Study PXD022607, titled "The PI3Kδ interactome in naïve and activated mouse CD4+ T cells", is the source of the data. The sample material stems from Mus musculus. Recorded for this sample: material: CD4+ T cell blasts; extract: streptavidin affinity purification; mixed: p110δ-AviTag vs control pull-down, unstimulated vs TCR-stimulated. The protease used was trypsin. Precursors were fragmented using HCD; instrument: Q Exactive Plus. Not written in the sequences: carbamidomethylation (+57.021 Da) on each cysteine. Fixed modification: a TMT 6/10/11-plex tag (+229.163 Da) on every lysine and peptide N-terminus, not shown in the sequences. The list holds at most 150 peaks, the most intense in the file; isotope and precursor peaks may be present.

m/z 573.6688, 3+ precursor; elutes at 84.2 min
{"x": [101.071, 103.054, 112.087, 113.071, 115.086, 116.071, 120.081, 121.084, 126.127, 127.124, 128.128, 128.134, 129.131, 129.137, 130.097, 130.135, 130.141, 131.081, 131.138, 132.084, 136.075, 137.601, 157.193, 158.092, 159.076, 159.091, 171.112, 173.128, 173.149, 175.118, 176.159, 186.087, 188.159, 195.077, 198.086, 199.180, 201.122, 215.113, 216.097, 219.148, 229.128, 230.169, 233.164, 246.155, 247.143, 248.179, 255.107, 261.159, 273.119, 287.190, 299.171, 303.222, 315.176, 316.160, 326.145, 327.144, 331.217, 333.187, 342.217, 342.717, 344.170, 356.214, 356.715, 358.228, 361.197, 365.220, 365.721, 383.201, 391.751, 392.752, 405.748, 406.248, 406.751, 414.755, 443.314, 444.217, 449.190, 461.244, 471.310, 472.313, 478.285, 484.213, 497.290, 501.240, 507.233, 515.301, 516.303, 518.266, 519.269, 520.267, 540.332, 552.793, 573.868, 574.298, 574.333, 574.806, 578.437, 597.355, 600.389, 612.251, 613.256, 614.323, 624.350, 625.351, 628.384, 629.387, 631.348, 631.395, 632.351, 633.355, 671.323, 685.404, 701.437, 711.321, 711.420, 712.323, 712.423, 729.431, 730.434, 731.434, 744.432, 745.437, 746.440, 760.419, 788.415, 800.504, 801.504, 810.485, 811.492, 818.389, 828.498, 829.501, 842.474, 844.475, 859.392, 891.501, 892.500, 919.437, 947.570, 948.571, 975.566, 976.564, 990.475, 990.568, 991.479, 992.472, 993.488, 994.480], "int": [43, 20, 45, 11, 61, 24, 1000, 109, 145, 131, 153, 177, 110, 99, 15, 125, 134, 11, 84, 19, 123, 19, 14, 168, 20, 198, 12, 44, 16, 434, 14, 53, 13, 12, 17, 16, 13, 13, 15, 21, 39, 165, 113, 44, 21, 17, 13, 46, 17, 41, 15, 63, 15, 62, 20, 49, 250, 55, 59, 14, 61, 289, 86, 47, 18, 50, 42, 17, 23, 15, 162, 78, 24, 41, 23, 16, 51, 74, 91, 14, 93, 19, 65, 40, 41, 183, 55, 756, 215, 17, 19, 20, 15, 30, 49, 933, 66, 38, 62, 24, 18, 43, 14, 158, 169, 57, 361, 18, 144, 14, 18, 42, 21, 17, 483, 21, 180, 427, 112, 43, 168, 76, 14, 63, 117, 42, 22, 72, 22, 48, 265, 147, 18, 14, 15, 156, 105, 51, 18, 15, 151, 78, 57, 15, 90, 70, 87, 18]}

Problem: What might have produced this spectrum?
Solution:
#1 TPSLTVFLLGQSAR (0.99)

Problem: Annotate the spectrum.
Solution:
175.118: y1+
246.155: y2+
333.187: y3+
461.244: y4+
518.266: y5+
631.348: y6+
744.432: y7+
891.501: y8+
990.568: y9+
331.217: b1+
515.301: b3+
628.384: b4+
729.431: b5+
828.498: b6+
975.566: b7+
158.092: y1-NH3+
229.128: y2-NH3+
315.176: y3-H2O+
316.160: y3-NH3+
444.217: y4-NH3+
501.240: y5-NH3+
614.323: y6-NH3+
497.290: b3-H2O+
711.420: b5-H2O+
810.485: b6-H2O+
303.222: a1+
600.389: a4+
701.437: a5+
800.504: a6+
947.570: a7+
131.081: internal SA-CO
159.076: internal SA
171.112: internal LG
173.128: internal SL-CO
186.087: internal GQ
198.086: internal QS-H2O
201.122: internal SL
216.097: internal QS
219.148: internal VF-CO
233.164: internal FL-CO
247.143: internal VF
255.107: internal GQS-H2O
261.159: internal FL
273.119: internal GQS
299.171: internal LGQ
101.071: imm(Q)
112.087: imm(R-NH3)
120.081: imm(F)
230.169: tag ion
126.127: reporter ion
127.124: reporter ion
128.128: reporter ion
128.134: reporter ion
129.131: reporter ion
129.137: reporter ion
130.135: reporter ion
130.141: reporter ion
131.138: reporter ion
121.084: imm(F) iso1
516.303: b3+ iso1
519.269: y5+ iso1
520.267: y5+ iso2
629.387: b4+ iso1
632.351: y6+ iso1
633.355: y6+ iso2
712.423: b5-H2O+ iso1
730.434: b5+ iso1
731.434: b5+ iso2
745.437: y7+ iso1
746.440: y7+ iso2
801.504: a6+ iso1
811.492: b6-H2O+ iso1
829.501: b6+ iso1
892.500: y8+ iso1
948.571: a7+ iso1
976.564: b7+ iso1

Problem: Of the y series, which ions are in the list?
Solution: y1, y2, y3, y4, y5, y6, y7, y8 and y9.

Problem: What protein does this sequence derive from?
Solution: DNA-directed RNA polymerase II subunit RPB1 (Polr2a, P08775), residues 1136 to 1149.

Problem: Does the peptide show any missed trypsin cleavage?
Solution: None present.

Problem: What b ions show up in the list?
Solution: b1, b3, b4, b5, b6 and b7.